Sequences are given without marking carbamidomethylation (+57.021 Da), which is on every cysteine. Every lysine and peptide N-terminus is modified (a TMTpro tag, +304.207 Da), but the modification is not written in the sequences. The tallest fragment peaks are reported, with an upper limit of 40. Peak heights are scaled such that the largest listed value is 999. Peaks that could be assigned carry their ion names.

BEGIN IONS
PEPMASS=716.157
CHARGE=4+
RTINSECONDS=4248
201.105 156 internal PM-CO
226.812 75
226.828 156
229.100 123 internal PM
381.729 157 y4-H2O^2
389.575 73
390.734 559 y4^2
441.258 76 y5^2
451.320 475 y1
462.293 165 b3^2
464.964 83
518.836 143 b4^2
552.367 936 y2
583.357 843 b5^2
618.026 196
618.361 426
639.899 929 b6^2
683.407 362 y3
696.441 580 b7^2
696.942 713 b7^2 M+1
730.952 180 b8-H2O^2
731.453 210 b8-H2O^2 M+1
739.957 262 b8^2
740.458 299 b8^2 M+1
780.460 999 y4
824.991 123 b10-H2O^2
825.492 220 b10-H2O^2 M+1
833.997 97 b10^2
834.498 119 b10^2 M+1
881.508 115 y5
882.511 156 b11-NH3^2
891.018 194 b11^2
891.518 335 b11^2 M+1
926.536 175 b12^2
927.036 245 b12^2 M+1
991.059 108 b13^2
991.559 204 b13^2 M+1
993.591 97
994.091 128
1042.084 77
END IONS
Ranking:
#1 EGKLEILSTSNAETPMTK 0.99
Modified residues: only the fixed ones
Calculated mass: 2860.6037 Da
Explained intensity: 89%
Cleavages seen: 14 of 17
Measured neutral mass: 2860.599 Da

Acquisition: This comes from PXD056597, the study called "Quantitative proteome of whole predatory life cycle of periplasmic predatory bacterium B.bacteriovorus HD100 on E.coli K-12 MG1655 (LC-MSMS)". organism=Bdellovibrio bacteriovorus HD100. Conditions of this sample: strain: HD100 and K-12 MG1655; material: cell pellet; genotype: wild type; medium: Ca/HEPES buffer. The sample was digested using trypsin. The experiment used Orbitrap Fusion Lumos as its mass spectrometer.